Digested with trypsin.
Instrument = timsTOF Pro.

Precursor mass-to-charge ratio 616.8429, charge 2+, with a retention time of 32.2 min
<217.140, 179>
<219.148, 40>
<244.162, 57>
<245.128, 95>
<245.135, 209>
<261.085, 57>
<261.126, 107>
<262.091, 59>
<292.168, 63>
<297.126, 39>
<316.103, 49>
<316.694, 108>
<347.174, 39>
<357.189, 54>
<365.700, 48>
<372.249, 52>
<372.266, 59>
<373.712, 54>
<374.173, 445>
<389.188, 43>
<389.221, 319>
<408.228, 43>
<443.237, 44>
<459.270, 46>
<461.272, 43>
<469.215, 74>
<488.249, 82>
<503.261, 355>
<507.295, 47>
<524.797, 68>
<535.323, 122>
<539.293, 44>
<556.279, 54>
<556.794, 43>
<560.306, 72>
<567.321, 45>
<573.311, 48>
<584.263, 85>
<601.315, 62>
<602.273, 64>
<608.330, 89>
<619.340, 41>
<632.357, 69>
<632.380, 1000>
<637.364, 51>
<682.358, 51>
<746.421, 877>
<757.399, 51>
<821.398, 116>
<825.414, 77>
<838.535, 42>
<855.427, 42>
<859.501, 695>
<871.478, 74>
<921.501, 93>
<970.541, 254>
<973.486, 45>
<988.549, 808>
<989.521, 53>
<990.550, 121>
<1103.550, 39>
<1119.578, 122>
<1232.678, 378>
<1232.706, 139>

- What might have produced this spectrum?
  LMEINPYKPK
Conf.: 0.99
Could also be: none close

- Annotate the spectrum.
    244.162 y(2)
  372.266 y(3)
  535.323 y(4)
  632.380 y(5)
  316.694 y(5)++
  746.421 y(6)
  373.712 y(6)++
  859.501 y(7)
  988.549 y(8)
  1119.578 y(9)
  560.306 y(9)++
  245.135 b(2)
  374.173 b(3)
  989.521 b(8)
  970.541 y(8)-H2O
  584.263 b(5)-NH3
  217.140 a(2)
  608.330 p-NH3++
  1232.678 p
  261.126 PY internal
  292.168 YK internal
  389.221 PYK internal
  488.249 INPY internal
  503.261 NPYK internal

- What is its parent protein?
  Nucleoside diphosphate kinase-like domain-containing protein (XAT740_LOCUS29622, A0A815EIE5, Adineta ricciae), residues 236 to 245; it is shared, with other genes numbering 5.

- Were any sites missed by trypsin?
  There are none.

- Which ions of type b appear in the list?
  b2, b3 and b8.